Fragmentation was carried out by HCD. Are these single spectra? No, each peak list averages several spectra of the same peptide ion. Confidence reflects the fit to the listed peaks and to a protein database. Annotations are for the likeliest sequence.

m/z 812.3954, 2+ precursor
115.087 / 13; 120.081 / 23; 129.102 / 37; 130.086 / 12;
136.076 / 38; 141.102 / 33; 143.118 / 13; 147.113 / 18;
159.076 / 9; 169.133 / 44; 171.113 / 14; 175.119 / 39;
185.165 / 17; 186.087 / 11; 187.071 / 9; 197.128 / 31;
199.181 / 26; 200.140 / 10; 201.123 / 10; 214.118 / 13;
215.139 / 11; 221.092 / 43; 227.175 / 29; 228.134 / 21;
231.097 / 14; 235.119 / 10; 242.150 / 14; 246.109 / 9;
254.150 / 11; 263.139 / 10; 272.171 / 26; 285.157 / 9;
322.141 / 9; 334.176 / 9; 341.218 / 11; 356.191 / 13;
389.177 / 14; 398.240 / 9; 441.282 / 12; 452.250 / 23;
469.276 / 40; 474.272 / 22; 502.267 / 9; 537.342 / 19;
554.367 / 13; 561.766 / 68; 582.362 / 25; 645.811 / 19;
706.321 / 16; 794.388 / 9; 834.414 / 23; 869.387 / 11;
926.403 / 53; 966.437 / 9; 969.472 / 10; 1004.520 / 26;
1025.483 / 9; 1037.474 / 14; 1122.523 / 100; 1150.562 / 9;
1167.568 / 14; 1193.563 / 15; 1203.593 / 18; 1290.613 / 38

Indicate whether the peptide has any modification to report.
Yes, it is modified: carboxymethylation on C11.

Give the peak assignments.
y1 at 175.12, y2 at 272.17, y4 at 474.27, y6 at 706.32, y7 at 869.39, y8 at 926.40, y10 at 1122.52, y10^2 at 561.77, y11 at 1193.56, y12 at 1290.61, y12^2 at 645.81, b2 at 221.09, b3 at 334.18, b5 at 502.27, y3-NH3 at 356.19, internal-GL-CO at 143.12, internal-PV-CO at 169.13, internal-GL at 171.11, internal-PV at 197.13, internal-PVG at 254.15, immonium Y at 136.08

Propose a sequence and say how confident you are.
1) YGLPAPVGYAC(+58.01)TTPR (99%)